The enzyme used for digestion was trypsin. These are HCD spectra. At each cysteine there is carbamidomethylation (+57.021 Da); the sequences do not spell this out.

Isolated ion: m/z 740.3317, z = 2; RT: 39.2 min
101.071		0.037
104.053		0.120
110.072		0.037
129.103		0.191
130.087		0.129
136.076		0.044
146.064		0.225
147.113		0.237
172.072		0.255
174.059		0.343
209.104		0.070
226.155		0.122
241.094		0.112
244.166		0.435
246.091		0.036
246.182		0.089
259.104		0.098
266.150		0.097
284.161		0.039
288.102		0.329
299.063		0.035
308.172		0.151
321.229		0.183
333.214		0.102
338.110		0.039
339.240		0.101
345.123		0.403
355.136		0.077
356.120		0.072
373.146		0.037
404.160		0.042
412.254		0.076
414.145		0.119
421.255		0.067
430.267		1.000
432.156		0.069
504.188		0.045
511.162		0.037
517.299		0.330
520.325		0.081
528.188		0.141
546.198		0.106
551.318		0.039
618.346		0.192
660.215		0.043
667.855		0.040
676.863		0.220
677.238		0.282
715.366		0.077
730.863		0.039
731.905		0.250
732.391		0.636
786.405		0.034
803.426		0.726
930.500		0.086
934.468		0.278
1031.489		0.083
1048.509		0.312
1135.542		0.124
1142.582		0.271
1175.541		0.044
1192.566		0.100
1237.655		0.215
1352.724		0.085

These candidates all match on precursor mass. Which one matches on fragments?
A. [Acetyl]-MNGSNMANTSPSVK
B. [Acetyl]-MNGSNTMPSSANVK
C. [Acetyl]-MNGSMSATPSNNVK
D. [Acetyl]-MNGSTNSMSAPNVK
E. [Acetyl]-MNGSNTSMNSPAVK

Candidate A. Matched b and y ions by option: 18 for A, 11 for B, 9 for C, 9 for D and 11 for E.

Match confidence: 99%
Fragment assignments: 104.053 (imm M), 129.103 (y(1)-H2O), 130.087 (y(1)-NH3), 146.064 (a(1)), 147.113 (y(1)), 172.072 (NG internal), 174.059 (b(1)), 241.094 (NGS-H2O internal), 246.091 (NM internal), 246.182 (y(2)), 259.104 (NGS internal), 266.150 (PSV-H2O internal), 284.161 (PSV internal), 288.102 (b(2)), 333.214 (y(3)), 345.123 (b(3)), 373.146 (NGSN internal), 404.160 (a(4)), 412.254 (y(4)-H2O), 414.145 (b(4)-H2O), 430.267 (y(4)), 432.156 (b(4)), 517.299 (y(5)), 528.188 (b(5)-H2O), 546.198 (b(5)), 618.346 (y(6)), 660.215 (b(6)-NH3), 677.238 (b(6)), 715.366 (y(7)-NH3), 732.391 (y(7)), 786.405 (y(8)-NH3), 803.426 (y(8)), 934.468 (y(9)), 1031.489 (y(10)-NH3), 1048.509 (y(10)), 1135.542 (y(11)), 1175.541 (y(12)-NH3), 1192.566 (y(12))